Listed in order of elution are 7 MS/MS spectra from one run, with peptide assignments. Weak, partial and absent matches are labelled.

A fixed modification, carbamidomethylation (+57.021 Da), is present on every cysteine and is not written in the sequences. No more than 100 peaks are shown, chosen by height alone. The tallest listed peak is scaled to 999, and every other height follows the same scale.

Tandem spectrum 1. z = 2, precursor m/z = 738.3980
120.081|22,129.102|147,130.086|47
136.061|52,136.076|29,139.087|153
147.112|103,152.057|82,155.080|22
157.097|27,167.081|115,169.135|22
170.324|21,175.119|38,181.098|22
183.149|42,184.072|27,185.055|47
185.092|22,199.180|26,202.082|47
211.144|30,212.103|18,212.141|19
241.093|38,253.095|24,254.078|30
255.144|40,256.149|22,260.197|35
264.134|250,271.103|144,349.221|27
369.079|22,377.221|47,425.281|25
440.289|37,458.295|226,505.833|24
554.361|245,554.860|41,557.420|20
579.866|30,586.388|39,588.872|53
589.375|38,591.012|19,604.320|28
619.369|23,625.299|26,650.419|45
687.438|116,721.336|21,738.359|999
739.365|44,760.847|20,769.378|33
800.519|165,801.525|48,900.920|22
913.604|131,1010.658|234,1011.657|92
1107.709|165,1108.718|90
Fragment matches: 554.361 [y10^2+] | 1010.658 [y9] | 458.295 [y4] | 800.519 [y7] | 1107.709 [y10] | 129.102 [y1-18] | 271.103 [b3-98] | 913.604 [y8] | 687.438 [y6] | 147.112 [y1] | 1011.657 [y9 M+1] | 1108.718 [y10 M+1] | 588.872 [y11-98^2+] | 801.525 [y7 M+1] | 185.055 [b2-17] | 130.086 [y1-17] | 202.082 [b2] | 650.419 [int PPILTK] | 183.149 [int PI-28] | 554.860 [y10^2+ M+1] | 586.388 [y5] | 589.375 [y11-98^2+ M+1] | 440.289 [y4-18] | 260.197 [y2] | 211.144 [int PI] | 184.072 [b2-18] | 505.833 [y9^2+] | 369.079 [b3]
First choice: SNS(+79.97)PPILTKPTLK
Estimated confidence: 99%

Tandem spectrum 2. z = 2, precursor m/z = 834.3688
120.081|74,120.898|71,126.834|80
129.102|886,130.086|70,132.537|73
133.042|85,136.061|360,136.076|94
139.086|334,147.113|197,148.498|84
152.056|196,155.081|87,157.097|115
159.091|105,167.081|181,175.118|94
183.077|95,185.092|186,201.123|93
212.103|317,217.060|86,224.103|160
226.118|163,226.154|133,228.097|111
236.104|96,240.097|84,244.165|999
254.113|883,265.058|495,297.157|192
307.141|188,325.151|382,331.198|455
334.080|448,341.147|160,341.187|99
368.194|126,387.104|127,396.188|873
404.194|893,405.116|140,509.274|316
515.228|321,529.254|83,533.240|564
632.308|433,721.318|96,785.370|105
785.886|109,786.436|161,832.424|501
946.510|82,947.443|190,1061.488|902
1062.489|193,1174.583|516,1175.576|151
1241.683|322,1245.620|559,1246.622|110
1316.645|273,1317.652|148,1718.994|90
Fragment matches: 244.165 [y2] | 1061.488 [y9] | 404.194 [y3] | 129.102 [y1-18] | 254.113 [b3-98] | 396.188 [b5-98] | 533.240 [y4] | 1245.620 [y11] | 1174.583 [y10] | 832.424 [y7] | 265.058 [b2] | 334.080 [b3-18] | 632.308 [y5] | 325.151 [b4-98] | 515.228 [y4-18] | 509.274 [b6-98] | 1316.645 [y12] | 147.113 [y1] | 1062.489 [y9 M+1] | 947.443 [y8] | 185.092 [int PS] | 167.081 [b2-98] | 1317.652 [y12 M+1] | 405.116 [b4-18] | 226.154 [y2-18] | 157.097 [int PS-28] | 1246.622 [y11 M+1] | 785.370 [precursor-98^2+] | 201.123 [int SL] | 133.042 [imm. C(cam)] | 130.086 [y1-17]
First choice: S(+79.97)PSAALNDSLVECPK
Estimated confidence: 95%

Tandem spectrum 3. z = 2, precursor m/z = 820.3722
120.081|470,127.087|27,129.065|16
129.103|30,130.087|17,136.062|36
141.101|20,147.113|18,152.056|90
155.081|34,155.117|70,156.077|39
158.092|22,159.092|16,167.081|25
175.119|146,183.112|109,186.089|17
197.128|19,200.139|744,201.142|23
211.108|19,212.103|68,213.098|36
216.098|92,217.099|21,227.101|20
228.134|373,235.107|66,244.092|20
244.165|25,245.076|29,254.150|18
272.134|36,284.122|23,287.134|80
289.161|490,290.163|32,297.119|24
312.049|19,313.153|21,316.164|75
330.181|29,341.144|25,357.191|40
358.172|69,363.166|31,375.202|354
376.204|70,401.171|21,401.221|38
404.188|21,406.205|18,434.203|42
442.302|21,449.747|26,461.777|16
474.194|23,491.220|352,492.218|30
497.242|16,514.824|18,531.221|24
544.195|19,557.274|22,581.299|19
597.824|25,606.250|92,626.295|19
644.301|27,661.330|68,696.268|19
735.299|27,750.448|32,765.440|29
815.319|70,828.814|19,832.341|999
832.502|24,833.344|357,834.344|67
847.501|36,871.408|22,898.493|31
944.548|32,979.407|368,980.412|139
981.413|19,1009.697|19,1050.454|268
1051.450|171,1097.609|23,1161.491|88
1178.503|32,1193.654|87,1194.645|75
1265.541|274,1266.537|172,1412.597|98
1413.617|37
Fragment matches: 832.341 [y7] | 200.139 [a2] | 289.161 [y2] | 120.081 [imm. F] | 228.134 [b2] | 979.407 [y8] | 833.344 [y7 M+1] | 375.202 [b3] | 491.220 [y4] | 1265.541 [y11] | 1050.454 [y9] | 1266.537 [y11 M+1] | 1051.450 [y9 M+1] | 175.119 [y1] | 980.412 [y8 M+1] | 1412.597 [y12] | 606.250 [y5] | 216.098 [int SQ] | 1161.491 [y10-17] | 287.134 [int SQA] | 316.164 [int AFP] | 376.204 [b3 M+1] | 815.319 [y7-17] | 358.172 [b3-17] | 661.330 [b6] | 834.344 [y7 M+2] | 235.107 [int FS] | 434.203 [int FSQA] | 357.191 [b3-18] | 272.134 [y2-17] | 1178.503 [y10] | 290.163 [y2 M+1] | 363.166 [int FSQ] | 245.076 [int ED] | 644.301 [b6-17] | 201.142 [a2 M+1] | 474.194 [y4-17] | 158.092 [y1-17] | 217.099 [int SQ M+1] | 404.188 [y3] | 227.101 [int PE] | 981.413 [y8 M+2] | 211.108 [b2-17]
First choice: NLFSQAFPEDSDNR
Estimated confidence: 99%

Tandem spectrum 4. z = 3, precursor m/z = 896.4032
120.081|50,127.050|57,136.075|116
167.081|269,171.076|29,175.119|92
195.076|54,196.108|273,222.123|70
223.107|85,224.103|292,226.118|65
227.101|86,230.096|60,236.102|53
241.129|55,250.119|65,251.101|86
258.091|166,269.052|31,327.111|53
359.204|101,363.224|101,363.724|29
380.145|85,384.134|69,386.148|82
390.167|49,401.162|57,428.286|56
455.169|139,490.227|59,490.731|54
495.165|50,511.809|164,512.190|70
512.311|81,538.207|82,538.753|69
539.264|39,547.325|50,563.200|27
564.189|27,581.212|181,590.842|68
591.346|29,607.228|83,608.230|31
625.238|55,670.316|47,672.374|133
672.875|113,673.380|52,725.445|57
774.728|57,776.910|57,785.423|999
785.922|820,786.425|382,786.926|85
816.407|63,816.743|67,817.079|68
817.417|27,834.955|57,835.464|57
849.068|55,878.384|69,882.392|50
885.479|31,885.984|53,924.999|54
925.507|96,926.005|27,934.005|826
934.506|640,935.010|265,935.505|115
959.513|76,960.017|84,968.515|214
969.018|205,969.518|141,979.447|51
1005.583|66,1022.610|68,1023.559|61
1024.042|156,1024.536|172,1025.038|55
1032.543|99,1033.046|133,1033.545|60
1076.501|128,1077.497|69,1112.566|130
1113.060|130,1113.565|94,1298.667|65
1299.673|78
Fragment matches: 785.423 [y14^2+] | 934.005 [y17^2+] | 785.922 [y14^2+ M+1] | 934.506 [y17^2+ M+1] | 786.425 [y14^2+ M+2] | 935.010 [y17^2+ M+2] | 968.515 [y18-98^2+] | 969.018 [y18-98^2+ M+1] | 258.091 [int PC] | 511.809 [y9^2+] | 969.518 [y18-98^2+ M+2] | 672.374 [y12^2+] | 1033.046 [y19-98^2+ M+1] | 1112.566 [y20-98^2+] | 1113.060 [y20-98^2+ M+1] | 136.075 [imm. Y] | 935.505 [y17^2+ M+3] | 672.875 [y12^2+ M+1] | 363.224 [y6^2+] | 359.204 [y3] | 1032.543 [y19-98^2+] | 925.507 [y17-18^2+ M+1] | 1113.565 [y20-98^2+ M+2] | 175.119 [y1] | 227.101 [int PE] | 251.101 [int YS] | 786.926 [y14^2+ M+3] | 380.145 [int EYS] | 223.107 [int YS-28] | 386.148 [int PCQ] | 512.311 [y9^2+ M+1] | 590.842 [y11^2+] | 1022.610 [y9] | 1005.583 [y9-17] | 1033.545 [y19-98^2+ M+2] | 230.096 [int PC-28] | 725.445 [y6] | 835.464 [y15^2+ M+1] | 834.955 [y15^2+] | 776.910 [y14-17^2+] | 924.999 [y17-18^2+] | 885.984 [y16^2+ M+1] | 673.380 [y12^2+ M+2] | 547.325 [y10^2+] | 390.167 [int PEY] | 885.479 [y16^2+] | 269.052 [b2] | 171.076 [b2-98] | 363.724 [y6^2+ M+1] | 591.346 [y11^2+ M+1] | 926.005 [y17-18^2+ M+2]
First choice: TS(+79.97)PCQS(+79.97)PTVPEYSAPSLPIRPSR
Estimated confidence: 85%
Close rivals: T(+79.97)SPCQS(+79.97)PTVPEYSAPSLPIRPSR 15%

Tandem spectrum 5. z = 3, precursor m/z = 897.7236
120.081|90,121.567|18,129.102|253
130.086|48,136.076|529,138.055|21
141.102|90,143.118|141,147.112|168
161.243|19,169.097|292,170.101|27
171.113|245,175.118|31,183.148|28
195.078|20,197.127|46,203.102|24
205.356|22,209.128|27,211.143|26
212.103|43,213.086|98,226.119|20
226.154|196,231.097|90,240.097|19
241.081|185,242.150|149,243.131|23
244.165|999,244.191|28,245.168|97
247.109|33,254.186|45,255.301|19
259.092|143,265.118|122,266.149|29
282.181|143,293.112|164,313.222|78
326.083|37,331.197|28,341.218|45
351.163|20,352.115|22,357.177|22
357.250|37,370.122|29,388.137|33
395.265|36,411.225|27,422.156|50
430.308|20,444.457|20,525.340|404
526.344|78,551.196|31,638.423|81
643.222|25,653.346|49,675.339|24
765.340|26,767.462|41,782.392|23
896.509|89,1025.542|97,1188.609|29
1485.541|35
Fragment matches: 244.165 [y2] | 136.076 [imm. Y] | 525.340 [y5] | 169.097 [int PA] | 129.102 [y1-18] | 171.113 [b2] | 226.154 [y2-18] | 241.081 [int EE-18] | 147.112 [y1] | 293.112 [int EY] | 242.150 [b3] | 259.092 [int EE] | 282.181 [int LPA] | 143.118 [a2] | 265.118 [int EY-28] | 213.086 [int TE-18] | 1025.542 [y9] | 245.168 [y2 M+1] | 231.097 [int TE] | 141.102 [int PA-28] | 638.423 [y6] | 526.344 [y5 M+1] | 313.222 [a4] | 422.156 [int EYE] | 130.086 [y1-17] | 341.218 [b4] | 767.462 [y7] | 357.250 [y3] | 395.265 [int LPAI] | 1485.541 [b13-18] | 388.137 [int EEE] | 551.196 [int EYEE] | 1188.609 [y10] | 370.122 [int EEE-18] | 183.148 [int LP-28] | 411.225 [int ELPA] | 170.101 [int PA M+1] | 211.143 [int LP] | 203.102 [int TE-28] | 357.177 [int AAVD]
First choice: VAAVDDES(+79.97)DYQTEYEEELPAIPK
Estimated confidence: 35%
Close rivals: VAAVDDESDY(+79.97)QTEYEEELPAIPK 35%; VAAVDDESDYQT(+79.97)EYEEELPAIPK 20%

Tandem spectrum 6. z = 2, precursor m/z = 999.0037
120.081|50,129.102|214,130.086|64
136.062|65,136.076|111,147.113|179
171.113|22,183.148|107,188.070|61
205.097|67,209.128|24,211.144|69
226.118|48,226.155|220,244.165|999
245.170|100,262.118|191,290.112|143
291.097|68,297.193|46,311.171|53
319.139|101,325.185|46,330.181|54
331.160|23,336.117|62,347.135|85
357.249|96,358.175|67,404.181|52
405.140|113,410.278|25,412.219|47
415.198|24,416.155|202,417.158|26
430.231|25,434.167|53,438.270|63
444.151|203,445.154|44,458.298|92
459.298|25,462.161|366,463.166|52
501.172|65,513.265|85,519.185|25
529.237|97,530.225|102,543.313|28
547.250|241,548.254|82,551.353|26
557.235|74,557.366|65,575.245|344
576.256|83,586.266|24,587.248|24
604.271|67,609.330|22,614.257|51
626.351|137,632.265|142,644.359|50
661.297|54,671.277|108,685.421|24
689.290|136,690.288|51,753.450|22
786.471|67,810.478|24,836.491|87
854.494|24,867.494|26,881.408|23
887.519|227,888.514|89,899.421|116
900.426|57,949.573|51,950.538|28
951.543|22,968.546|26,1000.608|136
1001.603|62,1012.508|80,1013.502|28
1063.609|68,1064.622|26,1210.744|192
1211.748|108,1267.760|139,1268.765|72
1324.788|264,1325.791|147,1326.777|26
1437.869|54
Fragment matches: 244.165 [y2] | 462.161 [b5-98] | 575.245 [b6-98] | 1324.788 [y13] | 887.519 [y8] | 226.155 [y2-18] | 129.102 [y1-18] | 1210.744 [y11] | 147.113 [y1] | 1325.791 [y13 M+1] | 290.112 [b3-98] | 632.265 [b7-98] | 1267.760 [y12] | 689.290 [b8-98] | 1000.608 [y9] | 899.421 [b10-98] | 136.076 [imm. Y] | 1211.748 [y11 M+1] | 183.148 [int PI-28] | 245.170 [y2 M+1] | 357.249 [y3] | 458.298 [y4] | 347.135 [b4-98] | 1012.508 [b11-98] | 1268.765 [y12 M+1] | 211.144 [int PI] | 786.471 [y7] | 557.366 [y5] | 130.086 [y1-17] | 336.117 [int YGD] | 1001.603 [y9 M+1] | 900.426 [b10-98 M+1] | 1437.869 [y14] | 463.166 [b5-98 M+1] | 690.288 [b8-98 M+1] | 325.185 [int LGGP] | 1013.502 [b11-98 M+1] | 459.298 [y4 M+1] | 430.231 [int TTQV] | 685.421 [y6] | 331.160 [int TTQ] | 171.113 [int LG]
First choice: GS(+79.97)YGDLGGPIITTQVTIPK
Estimated confidence: 99%

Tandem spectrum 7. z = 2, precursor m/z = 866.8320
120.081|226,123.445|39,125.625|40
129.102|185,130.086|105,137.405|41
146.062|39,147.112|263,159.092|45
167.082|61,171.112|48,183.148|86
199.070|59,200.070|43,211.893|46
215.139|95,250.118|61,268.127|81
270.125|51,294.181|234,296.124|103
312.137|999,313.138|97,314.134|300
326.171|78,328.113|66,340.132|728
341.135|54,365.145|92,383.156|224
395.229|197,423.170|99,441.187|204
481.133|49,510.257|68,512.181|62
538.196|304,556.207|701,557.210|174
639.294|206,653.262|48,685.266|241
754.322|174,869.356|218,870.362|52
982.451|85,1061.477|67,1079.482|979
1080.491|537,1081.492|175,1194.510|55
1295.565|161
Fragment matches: 1079.482 [y9] | 340.132 [b3-98] | 556.207 [b5-98] | 1080.491 [y9 M+1] | 314.134 [int PTD] | 147.112 [y1] | 685.266 [int PLDDED] | 294.181 [y2] | 120.081 [imm. F] | 869.356 [y7] | 639.294 [y5] | 441.187 [b4-98] | 395.229 [y3] | 129.102 [y1-18] | 1081.492 [y9 M+2] | 557.210 [b5-98 M+1] | 754.322 [y6] | 1295.565 [y11] | 130.086 [y1-17] | 296.124 [int PTD-18] | 982.451 [y8] | 326.171 [int DPL] | 510.257 [y4] | 1061.477 [y9-18] | 1194.510 [y10] | 341.135 [b3-98 M+1] | 870.362 [y7 M+1] | 481.133 [int S(+79.97)PTD] | 653.262 [b6-98] | 146.062 [a1]
First choice: (+42.01)-MS(+79.97)PTDPLDDEDTFK
Estimated confidence: 90%

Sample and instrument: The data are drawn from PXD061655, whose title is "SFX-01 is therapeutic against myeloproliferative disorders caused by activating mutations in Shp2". Taxon: Mus musculus. The study tests whether the sulforaphane complex SFX-01 inhibits hyperactive Shp2 in a Ptpn11 D61G mouse model of Noonan syndrome. For phosphoproteomics, CD11b+ myeloid bone marrow cells from wild-type or Ptpn11 D61G heterozygous mice were treated with PBS or 10 µM SFX-01 for 2 h, and their phosphopeptides were profiled. Sample conditions: material: CD11b+ myeloid bone marrow cells; genotype: Ptpn11 D61G heterozygous; time: 2 h; medium: serum-free medium; extract: TiO2-enriched phosphopeptides. Proteins were digested with trypsin. The instrument in this experiment was Q Exactive.